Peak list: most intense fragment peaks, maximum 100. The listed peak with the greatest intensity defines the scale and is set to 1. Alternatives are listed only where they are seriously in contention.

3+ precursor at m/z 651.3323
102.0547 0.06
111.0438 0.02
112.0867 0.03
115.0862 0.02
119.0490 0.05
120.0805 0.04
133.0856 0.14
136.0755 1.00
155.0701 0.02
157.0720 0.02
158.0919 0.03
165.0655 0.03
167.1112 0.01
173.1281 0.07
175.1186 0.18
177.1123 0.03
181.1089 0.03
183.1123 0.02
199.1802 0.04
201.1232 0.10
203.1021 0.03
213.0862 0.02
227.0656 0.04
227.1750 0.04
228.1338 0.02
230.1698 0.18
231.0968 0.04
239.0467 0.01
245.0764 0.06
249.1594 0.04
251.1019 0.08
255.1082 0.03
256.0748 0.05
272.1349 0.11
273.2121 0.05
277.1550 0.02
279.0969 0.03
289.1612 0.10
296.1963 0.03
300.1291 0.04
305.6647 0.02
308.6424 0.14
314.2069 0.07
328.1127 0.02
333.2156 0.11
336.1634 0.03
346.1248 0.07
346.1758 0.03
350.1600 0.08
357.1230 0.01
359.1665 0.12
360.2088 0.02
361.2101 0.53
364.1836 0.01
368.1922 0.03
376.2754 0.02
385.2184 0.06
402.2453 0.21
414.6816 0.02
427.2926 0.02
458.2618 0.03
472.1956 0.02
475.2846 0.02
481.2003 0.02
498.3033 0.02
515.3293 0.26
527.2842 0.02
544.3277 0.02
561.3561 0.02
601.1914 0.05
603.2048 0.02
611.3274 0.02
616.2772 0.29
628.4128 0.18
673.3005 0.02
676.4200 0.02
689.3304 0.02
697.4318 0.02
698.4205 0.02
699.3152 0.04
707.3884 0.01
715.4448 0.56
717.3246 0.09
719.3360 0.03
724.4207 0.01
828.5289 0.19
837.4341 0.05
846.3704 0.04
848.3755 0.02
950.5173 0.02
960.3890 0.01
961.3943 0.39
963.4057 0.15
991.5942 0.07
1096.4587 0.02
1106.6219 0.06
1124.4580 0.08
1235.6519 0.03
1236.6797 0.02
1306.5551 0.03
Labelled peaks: y1 +R = 175.1186, y2 +N = 289.1612, y3 +L = 402.2453, y4 +I = 515.3293, y5 +L = 628.4128, y6 +S = 715.4448, y7 +L = 828.5289, y8 +Y = 991.5942, y9 +D = 1106.6219, y10 +E = 1235.6519, b1 +[+229.1629]-M = 361.2101, b4 +P[+15.9949]C[+57.0215]T[-18.0106] = 717.3246, b5 +E = 846.3704, b6 +D = 961.3943, b7 +Y = 1124.4580, y1-NH3 = 158.0919, y2-NH3 = 272.1349, y3-NH3 = 385.2184, y4-NH3 = 498.3033, y6-H2O = 697.4318, y6-NH3 = 698.4205, b3-H2O = 616.2772, b4-H2O = 699.3152, b9-H2O = 1306.5551, a1 = 333.2156, a4 = 689.3304, a7 = 1096.4587, int(LS-CO) = 173.1281, int(LS-H2O) = 183.1123, int(LI-CO) = 199.1802, int(LS) = 201.1232, int(T[-18.0106]E) = 213.0862, int(ED-H2O) = 227.0656, int(LI) = 227.1750, int(LN) = 228.1338, int(ED) = 245.0764, int(YL-CO) = 249.1594, int(DY-CO) = 251.1019, int(YL) = 277.1550, int(DY) = 279.0969, int(LSL-H2O) = 296.1963, int(LSL) = 314.2069, int(T[-18.0106]ED) = 328.1127, int(YLS-H2O) = 346.1758, int(P[+15.9949]C[+57.0215]T[-18.0106]) = 357.1230, int(YLS) = 364.1836, int(LSLI) = 427.2926, int(P[+15.9949]C[+57.0215]T[-18.0106]ED) = 601.1914, Imm-E = 102.0547, Imm-R-NH3 = 112.0867, Imm-Y = 136.0755, intact tag = 230.1698
Sequence: [+229.1629]-MP[+15.9949]C[+57.0215]T[-18.0106]EDYLSLILNR
Confidence: 80%

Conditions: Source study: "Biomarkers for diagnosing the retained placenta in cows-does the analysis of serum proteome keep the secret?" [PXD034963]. The origin of the sample is Bos taurus. Sample details: material: serum; time: 12-24 h after calving; mixed groups: retained placenta and physiologic puerperium samples plus pooled internal standard. Digestion enzyme: trypsin. MS instrument: Q Exactive.